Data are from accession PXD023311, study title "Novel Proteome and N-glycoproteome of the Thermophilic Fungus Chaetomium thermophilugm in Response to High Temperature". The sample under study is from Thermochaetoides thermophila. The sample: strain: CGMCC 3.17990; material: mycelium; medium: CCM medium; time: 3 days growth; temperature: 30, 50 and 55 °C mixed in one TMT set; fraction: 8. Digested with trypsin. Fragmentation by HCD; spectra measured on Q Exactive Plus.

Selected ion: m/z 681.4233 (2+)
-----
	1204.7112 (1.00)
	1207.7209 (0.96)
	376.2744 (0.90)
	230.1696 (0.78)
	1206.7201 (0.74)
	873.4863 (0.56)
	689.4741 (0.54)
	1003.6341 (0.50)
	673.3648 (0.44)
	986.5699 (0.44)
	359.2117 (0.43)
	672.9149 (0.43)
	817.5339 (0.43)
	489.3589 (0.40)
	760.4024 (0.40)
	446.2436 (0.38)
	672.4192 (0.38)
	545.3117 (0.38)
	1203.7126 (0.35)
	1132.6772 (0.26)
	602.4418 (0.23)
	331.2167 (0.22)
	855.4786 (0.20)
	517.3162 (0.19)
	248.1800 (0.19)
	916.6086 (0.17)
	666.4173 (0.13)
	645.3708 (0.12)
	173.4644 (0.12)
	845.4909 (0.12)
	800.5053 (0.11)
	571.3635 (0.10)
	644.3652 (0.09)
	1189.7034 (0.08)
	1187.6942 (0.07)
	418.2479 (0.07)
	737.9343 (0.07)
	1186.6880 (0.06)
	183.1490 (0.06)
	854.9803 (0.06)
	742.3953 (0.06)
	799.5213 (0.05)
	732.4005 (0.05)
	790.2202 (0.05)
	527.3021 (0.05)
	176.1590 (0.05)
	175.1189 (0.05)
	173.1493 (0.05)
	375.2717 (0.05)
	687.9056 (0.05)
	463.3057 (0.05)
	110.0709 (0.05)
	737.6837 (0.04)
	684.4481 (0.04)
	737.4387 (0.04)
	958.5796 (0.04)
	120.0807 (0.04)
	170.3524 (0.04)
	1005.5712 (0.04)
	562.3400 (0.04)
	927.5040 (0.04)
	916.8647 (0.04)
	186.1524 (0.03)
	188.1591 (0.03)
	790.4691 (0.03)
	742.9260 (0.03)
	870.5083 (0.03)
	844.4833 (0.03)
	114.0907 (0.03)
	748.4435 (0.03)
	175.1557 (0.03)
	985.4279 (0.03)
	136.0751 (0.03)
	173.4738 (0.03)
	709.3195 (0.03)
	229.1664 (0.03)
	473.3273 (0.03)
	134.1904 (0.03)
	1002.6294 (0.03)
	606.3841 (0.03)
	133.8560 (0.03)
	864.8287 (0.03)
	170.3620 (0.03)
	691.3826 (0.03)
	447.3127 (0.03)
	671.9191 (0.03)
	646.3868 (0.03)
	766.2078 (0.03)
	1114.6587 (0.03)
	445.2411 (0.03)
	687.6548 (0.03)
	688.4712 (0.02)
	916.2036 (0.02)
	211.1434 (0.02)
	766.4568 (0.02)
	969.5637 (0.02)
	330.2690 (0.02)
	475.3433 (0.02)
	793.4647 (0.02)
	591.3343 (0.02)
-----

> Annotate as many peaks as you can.
whole tag 230.1696, a(1) 331.2167, b(1) 359.2117, y(1) 376.2744, a(2) 418.2479, b(2) 446.2436, y(2) 489.3589, a(3) 517.3162, b(3)-H2O 527.3021, b(3) 545.3117, y(3) 602.4418, a(4) 645.3708, parent-H2O++ 672.4192, parent-NH3++ 672.9149, b(4) 673.3648, y(4) 689.4741, b(5)-H2O 742.3953, b(5) 760.4024, y(5)-H2O 799.5213, y(5)-NH3 800.5053, y(5) 817.5339, a(6) 845.4909, b(6)-H2O 855.4786, b(6) 873.4863, y(6) 916.6086, a(7) 958.5796, b(7) 986.5699, y(7) 1003.6341

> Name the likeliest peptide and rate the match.
[+229.1629]-ESVQSLIK[+229.1629], 99%